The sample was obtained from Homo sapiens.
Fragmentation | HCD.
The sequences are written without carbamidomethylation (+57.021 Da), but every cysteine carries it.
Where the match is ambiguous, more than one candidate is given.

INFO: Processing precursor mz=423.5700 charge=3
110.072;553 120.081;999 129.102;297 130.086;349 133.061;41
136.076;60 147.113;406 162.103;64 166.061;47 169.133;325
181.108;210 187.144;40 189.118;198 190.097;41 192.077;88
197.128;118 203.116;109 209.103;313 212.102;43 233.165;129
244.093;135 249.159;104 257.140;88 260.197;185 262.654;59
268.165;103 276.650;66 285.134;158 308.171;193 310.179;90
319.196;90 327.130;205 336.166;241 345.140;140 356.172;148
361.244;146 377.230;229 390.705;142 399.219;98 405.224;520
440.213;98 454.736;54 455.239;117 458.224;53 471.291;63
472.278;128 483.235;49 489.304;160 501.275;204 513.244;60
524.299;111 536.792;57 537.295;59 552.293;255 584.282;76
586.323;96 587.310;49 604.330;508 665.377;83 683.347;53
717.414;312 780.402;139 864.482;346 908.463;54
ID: PVAHFIDQTLK
ID confidence: 99%
Alternatives: none
PTMs: none
Molecular formula: C59H93N15O16
Monoisotopic mass: 1267.6925 Da
Precursor error: -3.4 ppm
Share of listed intensity explained: 84%
Cleavages seen: 10 of 10
From protein: Plasma protease C1 inhibitor (SERPING1, P05155)
Protein's organism: Homo sapiens
Observed mass: 1267.688 Da
Fragment assignments: 110.072: immonium H, 120.081: immonium F, 129.102: y1-18, 130.086: y1-17, 147.113: y1, 169.133: a2, 181.108: int AH-28, 197.128: b2, 203.116: b4^2, 209.103: int AH, 244.093: int DQ, 257.140: int HF-28, 260.197: y2, 268.165: b3, 276.650: b5^2, 285.134: int HF, 308.171: int VAH, 327.130: int DQT-18, 345.140: int DQT, 356.172: int AHF, 361.244: y3, 377.230: a4, 390.705: b7^2, 405.224: b4, 454.736: b8^2, 455.239: int VAHF, 458.224: int IDQT, 471.291: y4-18, 472.278: y4-17, 489.304: y4, 501.275: y8^2, 513.244: int HFID, 524.299: a5, 536.792: y9^2, 537.295: y9^2 iso1, 552.293: b5, 586.323: y10^2, 604.330: y5, 665.377: b6, 717.414: y6, 780.402: b7, 864.482: y7, 908.463: b8